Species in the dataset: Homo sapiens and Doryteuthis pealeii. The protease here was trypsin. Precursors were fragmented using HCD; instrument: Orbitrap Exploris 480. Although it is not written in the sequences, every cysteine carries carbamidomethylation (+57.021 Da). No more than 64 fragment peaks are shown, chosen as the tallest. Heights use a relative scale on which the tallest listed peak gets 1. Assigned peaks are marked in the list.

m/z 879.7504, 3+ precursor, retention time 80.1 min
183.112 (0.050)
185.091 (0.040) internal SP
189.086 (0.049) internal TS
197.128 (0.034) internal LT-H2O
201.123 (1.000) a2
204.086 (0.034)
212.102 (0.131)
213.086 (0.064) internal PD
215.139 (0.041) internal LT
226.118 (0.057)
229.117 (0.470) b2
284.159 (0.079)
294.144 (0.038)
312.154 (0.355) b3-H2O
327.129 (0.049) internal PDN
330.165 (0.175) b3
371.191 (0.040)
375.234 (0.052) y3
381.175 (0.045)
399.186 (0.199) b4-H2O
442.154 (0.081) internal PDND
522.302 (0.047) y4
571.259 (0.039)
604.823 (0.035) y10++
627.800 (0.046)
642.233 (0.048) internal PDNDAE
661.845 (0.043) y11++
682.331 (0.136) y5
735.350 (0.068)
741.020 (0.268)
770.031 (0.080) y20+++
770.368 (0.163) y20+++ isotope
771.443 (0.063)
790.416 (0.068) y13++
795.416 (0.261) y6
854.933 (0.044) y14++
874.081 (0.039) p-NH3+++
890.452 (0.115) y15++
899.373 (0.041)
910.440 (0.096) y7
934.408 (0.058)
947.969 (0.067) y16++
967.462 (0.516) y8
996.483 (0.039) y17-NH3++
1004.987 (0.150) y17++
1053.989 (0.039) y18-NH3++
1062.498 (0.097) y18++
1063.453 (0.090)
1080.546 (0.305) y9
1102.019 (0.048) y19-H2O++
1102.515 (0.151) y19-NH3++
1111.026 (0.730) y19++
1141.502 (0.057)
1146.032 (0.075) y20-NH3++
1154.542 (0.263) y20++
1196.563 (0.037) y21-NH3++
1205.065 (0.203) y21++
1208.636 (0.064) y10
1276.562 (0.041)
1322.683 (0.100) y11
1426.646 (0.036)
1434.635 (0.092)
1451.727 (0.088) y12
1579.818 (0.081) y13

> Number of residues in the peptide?
Length: 23 residues.

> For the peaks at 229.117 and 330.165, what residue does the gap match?
For a gap of 101.048, the match is threonine (T), with residue mass 101.048.

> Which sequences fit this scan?
DLTSPDNDAEKENKLGDICFSLR 99%